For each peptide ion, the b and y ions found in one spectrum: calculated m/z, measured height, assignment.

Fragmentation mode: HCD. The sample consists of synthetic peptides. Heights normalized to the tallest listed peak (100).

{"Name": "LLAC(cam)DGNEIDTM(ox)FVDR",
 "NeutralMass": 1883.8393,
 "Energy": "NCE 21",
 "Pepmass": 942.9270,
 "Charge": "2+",
 "mass_to_charge": [175.119, 227.175, 290.146, 389.214, 536.283, 573.270, 784.366, 794.324, 829.843, 873.377, 886.385, 899.393, 986.461, 1012.477, 1141.519, 1312.584, 1427.611, 1496.640, 1595.708, 1658.678],
 "rel": [10, 16, 14, 11, 12, 9, 17, 23, 100, 14, 10, 56, 17, 27, 11, 19, 18, 13, 11, 11],
 "annotation": ["y1", "b2", "y2", "y3", "y4", "b5", "y6", "y13 2+", "y14 2+", "b8", "y15 2+", "y7", "b9", "y8", "y9", "y11", "y12", "b13", "b14", "y14"]}

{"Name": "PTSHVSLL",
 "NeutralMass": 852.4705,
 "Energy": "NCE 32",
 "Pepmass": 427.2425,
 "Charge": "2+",
 "mass_to_charge": [132.102, 199.108, 212.103, 245.186, 261.637, 286.140, 305.153, 332.218, 361.695, 423.199, 522.267, 568.345, 609.299, 655.377, 722.383, 756.425],
 "rel": [51, 7, 15, 24, 34, 4, 100, 2, 9, 90, 26, 2, 54, 4, 10, 9],
 "annotation": ["y1", "b2", "b4 2+", "y2", "b5 2+", "b3", "b6 2+", "y3", "b7 2+", "b4", "b5", "y5", "b6", "y6", "b7", "y7"]}

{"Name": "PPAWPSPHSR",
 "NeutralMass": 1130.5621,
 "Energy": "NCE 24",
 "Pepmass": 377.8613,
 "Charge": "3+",
 "mass_to_charge": [175.119, 195.113, 200.109, 248.635, 262.151, 266.150, 340.677, 399.210, 433.717, 435.716, 452.229, 469.236, 479.233, 496.263, 517.762, 583.295, 636.314, 680.347, 866.427, 937.464],
 "rel": [8, 4, 5, 43, 17, 4, 31, 30, 29, 2, 42, 4, 4, 85, 26, 19, 20, 100, 11, 7],
 "annotation": ["y1", "b2", "y3 2+", "y4 2+", "y2", "b3", "y6 2+", "y3", "y7 2+", "b8 2+", "b4", "y8 2+", "b9 2+", "y4", "y9 2+", "y5", "b6", "y6", "y7", "y8"]}

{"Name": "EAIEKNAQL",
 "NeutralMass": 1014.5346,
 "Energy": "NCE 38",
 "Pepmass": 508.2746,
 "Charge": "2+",
 "mass_to_charge": [132.102, 201.087, 260.160, 287.171, 408.235, 445.241, 573.336, 685.352, 702.378, 756.389, 815.462, 884.447, 886.499],
 "rel": [89, 100, 18, 8, 2, 5, 57, 49, 46, 15, 11, 2, 3],
 "annotation": ["y1", "b2", "y2", "y5 2+", "y7 2+", "y4", "y5", "b6", "y6", "b7", "y7", "b8", "y8"]}

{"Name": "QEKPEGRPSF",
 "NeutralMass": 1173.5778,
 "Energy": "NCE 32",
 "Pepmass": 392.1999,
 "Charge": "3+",
 "mass_to_charge": [166.086, 253.118, 350.171, 395.198, 459.246, 483.256, 505.257, 506.272, 563.294, 692.336, 789.389],
 "rel": [41, 8, 13, 27, 6, 10, 3, 7, 88, 40, 100],
 "annotation": ["y1", "y2", "y3", "y7 2+", "y8 2+", "b4", "b9 2+", "y4", "y5", "y6", "y7"]}